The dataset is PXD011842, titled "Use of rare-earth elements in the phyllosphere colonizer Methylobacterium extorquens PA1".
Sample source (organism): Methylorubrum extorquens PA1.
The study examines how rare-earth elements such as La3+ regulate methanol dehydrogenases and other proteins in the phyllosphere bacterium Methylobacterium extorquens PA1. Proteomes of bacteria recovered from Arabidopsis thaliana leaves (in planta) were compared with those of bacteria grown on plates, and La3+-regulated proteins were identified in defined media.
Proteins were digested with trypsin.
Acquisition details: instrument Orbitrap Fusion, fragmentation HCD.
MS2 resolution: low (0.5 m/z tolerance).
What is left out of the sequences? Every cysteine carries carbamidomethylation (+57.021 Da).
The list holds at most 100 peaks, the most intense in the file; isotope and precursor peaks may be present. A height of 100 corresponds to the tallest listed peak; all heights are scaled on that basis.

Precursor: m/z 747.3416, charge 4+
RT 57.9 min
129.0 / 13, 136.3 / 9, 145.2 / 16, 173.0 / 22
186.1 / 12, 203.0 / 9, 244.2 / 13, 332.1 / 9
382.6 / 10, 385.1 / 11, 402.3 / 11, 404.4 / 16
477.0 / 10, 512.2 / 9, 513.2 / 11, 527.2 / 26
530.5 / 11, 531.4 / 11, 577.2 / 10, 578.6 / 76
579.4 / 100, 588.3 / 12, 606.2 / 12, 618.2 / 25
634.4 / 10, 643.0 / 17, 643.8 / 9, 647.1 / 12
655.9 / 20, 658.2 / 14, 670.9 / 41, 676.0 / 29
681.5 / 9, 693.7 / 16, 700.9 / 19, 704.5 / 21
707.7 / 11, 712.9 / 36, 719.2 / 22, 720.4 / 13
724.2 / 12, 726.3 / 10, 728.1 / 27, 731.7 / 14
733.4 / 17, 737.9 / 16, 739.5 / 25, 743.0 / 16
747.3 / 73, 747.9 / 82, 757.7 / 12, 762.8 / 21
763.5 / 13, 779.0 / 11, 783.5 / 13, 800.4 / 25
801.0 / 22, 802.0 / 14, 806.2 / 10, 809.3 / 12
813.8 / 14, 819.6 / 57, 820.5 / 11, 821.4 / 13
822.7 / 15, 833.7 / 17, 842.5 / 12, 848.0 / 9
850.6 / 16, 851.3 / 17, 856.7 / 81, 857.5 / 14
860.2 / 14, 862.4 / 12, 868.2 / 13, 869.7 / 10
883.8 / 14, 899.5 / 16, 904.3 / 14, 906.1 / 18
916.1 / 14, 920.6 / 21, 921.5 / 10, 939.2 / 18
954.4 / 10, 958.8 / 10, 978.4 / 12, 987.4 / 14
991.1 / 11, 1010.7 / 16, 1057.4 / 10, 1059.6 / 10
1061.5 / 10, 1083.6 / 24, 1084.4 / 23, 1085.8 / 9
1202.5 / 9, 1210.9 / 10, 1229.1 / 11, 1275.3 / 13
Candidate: [Carbamyl]-ETEQGLANQGWKDSHDSIFHADGAMAK
Confidence: fair
Ions assigned:
b1 173.0
y3-NH3 or y7 2+ 332.1
b3-H2O 385.1
y5 477.0
b5 588.3
y8 800.4
y23 3+ 819.6
b23 3+ or y16-H2O 2+ 856.7
b16 2+ 920.6
y17 2+ 958.8